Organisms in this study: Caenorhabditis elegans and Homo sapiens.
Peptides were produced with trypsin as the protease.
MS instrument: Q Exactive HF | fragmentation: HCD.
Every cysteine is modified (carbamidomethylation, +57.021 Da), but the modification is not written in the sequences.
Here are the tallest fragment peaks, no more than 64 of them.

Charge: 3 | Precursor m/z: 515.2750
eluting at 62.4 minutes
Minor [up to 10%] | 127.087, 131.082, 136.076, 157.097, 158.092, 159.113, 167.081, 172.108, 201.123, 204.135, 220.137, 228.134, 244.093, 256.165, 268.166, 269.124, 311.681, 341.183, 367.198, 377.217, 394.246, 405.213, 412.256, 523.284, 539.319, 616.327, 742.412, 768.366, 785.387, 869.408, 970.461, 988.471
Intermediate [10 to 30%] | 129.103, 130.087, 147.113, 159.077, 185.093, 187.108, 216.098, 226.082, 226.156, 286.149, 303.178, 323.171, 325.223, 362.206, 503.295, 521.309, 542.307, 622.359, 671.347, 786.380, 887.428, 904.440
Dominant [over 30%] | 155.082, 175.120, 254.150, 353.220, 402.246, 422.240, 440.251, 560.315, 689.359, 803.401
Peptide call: PGVVSVTTNEGTVQR [99%]
PTMs: none
Molecular formula: C64H110N20O24
Theoretical neutral mass: 1542.8002 Da
Share of listed intensity explained: 80%
Backbone bonds with an ion: 12 of 14
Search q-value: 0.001
From protein: ATP synthase subunit delta, mitochondrial (F58F12.1, Q09544)
Organism: Caenorhabditis elegans
Residues the ladder does not order: P1-G2
Peak labels: 175.12 -> y(1) +R | 303.18 -> y(2) +Q | 402.25 -> y(3) +V | 503.30 -> y(4) +T | 560.32 -> y(5) +G | 689.36 -> y(6) +E | 803.40 -> y(7) +N | 155.08 -> b(2) +PG | 254.15 -> b(3) +V | 353.22 -> b(4) +V | 440.25 -> b(5) +S | 539.32 -> b(6) +V | 158.09 -> y(1)-NH3 | 286.15 -> y(2)-NH3 | 542.31 -> y(5)-H2O | 671.35 -> y(6)-H2O | 785.39 -> y(7)-H2O | 786.38 -> y(7)-NH3 | 887.43 -> y(8)-NH3 | 988.47 -> y(9)-NH3 | 422.24 -> b(5)-H2O | 521.31 -> b(6)-H2O | 622.36 -> b(7)-H2O | 127.09 -> a(2) | 226.16 -> a(3) | 325.22 -> a(4) | 412.26 -> a(5) | 129.10 -> internal GV-CO | 131.08 -> internal GT-CO | 157.10 -> internal GV | 159.08 -> internal GT | 159.11 -> internal VS-CO | 187.11 -> internal VS | 201.12 -> internal VT | 216.10 -> internal TN | 226.08 -> internal NE-H2O | 228.13 -> internal VQ | 244.09 -> internal NE | 256.17 -> internal GVV